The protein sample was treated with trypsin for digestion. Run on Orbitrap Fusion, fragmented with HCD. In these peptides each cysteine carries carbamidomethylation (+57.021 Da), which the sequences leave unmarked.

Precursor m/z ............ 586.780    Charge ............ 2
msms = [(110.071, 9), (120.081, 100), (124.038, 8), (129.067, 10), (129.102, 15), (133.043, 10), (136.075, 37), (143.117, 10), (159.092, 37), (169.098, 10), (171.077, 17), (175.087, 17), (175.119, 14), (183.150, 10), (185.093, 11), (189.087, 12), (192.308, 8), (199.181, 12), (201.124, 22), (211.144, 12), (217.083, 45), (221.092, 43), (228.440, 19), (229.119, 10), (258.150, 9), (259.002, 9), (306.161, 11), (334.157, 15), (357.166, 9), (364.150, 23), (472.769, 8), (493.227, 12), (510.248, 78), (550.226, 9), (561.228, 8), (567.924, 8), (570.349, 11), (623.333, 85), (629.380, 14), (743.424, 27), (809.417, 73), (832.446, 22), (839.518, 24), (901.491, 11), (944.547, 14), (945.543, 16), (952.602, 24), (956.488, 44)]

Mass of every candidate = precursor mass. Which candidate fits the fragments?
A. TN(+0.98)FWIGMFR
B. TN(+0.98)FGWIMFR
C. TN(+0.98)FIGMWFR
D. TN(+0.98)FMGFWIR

The answer is TN(+0.98)FWIGMFR, option A.

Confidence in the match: highly likely, 95%
Identified fragments: 175.119 -> y(1), 510.248 -> y(4), 623.333 -> y(5), 809.417 -> y(6), 956.488 -> y(7), 217.083 -> b(2), 364.150 -> b(3), 550.226 -> b(4), 493.227 -> y(4)-NH3, 189.087 -> a(2), 306.161 -> int FW-CO, 334.157 -> int FW, 120.081 -> F immonium, 159.092 -> W immonium